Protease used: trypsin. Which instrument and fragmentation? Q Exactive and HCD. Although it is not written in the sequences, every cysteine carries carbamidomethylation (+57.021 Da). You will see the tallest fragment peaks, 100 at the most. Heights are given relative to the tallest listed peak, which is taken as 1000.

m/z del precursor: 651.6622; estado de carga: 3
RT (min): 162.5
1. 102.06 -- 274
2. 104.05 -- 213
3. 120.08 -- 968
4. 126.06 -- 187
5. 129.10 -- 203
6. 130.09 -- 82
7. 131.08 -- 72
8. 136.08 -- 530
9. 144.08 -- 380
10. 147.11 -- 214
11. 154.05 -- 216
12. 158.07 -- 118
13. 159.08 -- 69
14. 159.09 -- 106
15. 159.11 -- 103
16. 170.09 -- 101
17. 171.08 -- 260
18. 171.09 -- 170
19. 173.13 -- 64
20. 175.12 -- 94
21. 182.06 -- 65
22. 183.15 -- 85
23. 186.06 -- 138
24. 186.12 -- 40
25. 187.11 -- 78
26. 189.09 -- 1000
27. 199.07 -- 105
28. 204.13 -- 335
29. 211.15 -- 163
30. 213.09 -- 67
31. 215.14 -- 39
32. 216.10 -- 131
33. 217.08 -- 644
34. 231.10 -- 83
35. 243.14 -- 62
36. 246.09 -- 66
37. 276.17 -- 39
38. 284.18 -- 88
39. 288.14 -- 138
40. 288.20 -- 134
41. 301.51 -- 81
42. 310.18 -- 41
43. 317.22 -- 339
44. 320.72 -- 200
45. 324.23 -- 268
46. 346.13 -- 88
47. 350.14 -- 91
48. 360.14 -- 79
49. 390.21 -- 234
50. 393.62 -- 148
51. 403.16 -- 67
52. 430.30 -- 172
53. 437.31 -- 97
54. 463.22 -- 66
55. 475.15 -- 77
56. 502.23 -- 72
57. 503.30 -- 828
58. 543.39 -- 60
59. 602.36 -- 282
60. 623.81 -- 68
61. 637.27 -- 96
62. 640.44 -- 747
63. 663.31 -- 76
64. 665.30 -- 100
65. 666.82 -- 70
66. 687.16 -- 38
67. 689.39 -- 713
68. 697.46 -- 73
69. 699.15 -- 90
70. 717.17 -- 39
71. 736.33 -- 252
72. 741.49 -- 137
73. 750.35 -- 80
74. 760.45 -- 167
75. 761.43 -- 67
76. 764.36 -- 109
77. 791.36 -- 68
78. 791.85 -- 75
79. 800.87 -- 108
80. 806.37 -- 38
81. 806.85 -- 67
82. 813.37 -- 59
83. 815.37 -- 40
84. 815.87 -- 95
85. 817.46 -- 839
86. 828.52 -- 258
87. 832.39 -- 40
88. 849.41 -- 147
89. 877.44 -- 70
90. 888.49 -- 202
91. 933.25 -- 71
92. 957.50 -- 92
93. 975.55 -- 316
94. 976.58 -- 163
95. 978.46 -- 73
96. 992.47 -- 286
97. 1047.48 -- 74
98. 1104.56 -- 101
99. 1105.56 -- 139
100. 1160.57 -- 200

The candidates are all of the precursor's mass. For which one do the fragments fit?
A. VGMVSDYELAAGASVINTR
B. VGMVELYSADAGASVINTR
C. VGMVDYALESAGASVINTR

Option C. The counts of b and y ions that match are 9 for A, 9 for B and 15 for C.

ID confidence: 0.99
What each peak is: 817.46 -> y8; 503.30 -> y4; 689.39 -> y6; 136.08 -> Y immonium; 602.36 -> y5; 102.06 -> E immonium; 736.33 -> b7; 390.21 -> y3; 104.05 -> M immonium; 129.10 -> a2; 888.49 -> y9; 849.41 -> b8; 1105.56 -> y11 13C; 288.14 -> b3; 216.10 -> SAG internal; 1104.56 -> y11; 665.30 -> b6; 175.12 -> y1; 350.14 -> DYA internal; 1047.48 -> b10-H2O; 978.46 -> b9; 502.23 -> b5; 403.16 -> GMVD internal; 463.22 -> DYAL internal; 276.17 -> y2